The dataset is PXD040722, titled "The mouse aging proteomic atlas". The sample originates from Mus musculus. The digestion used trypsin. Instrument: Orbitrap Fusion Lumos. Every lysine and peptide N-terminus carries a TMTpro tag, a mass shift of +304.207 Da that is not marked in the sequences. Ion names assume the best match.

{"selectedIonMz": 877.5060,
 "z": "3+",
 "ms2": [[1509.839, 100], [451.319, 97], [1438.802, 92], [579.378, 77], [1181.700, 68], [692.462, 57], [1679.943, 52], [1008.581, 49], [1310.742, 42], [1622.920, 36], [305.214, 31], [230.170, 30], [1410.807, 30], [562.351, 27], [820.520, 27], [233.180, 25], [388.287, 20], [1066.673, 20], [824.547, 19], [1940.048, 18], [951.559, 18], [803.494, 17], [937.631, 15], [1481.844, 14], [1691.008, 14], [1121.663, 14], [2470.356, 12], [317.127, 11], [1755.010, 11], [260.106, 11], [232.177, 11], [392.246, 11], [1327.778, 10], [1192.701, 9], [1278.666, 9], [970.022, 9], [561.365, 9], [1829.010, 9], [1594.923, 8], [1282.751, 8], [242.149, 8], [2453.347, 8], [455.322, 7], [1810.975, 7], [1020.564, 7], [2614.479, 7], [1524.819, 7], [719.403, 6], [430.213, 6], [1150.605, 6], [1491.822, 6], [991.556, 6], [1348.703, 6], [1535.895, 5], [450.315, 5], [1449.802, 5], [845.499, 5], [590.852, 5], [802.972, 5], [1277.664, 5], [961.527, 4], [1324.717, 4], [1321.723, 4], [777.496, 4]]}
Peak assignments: internal QL = 242.149, internal MQ = 260.106, whole tag = 305.214, internal GMQ = 317.127, b1 = 392.246, internal LGMQ = 430.213, y1 = 451.319, y2-H2O = 561.365, y2-NH3 = 562.351, y2 = 579.378, y3 = 692.462, y4-NH3 = 803.494, y4 = 820.520, b2 = 824.547, b3 = 937.631, y5 = 951.559, b12++ = 970.022, y6-NH3 = 991.556, y6 = 1008.581, b4 = 1066.673, y7 = 1121.663, b5 = 1181.700, y8 = 1192.701, a6 = 1282.751, b6 = 1310.742, a7 = 1410.807, b7 = 1438.802, y10 = 1449.802, a8 = 1481.844, b8-H2O = 1491.822, b8 = 1509.839, a9 = 1594.923, b9 = 1622.920, b10 = 1679.943, b11 = 1810.975
Leading candidate: SKIEDEQALGMQLQK (0.99)
Elemental formula: C96[13C]21H199N23[15N]6O35S
Precursor mass error: +1.2 ppm
Bonds covered: 14 of 14
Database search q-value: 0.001
Observed mass: 2629.496 Da
Specificity: one end was not made by the enzyme
Order not fixed by the main ion series: none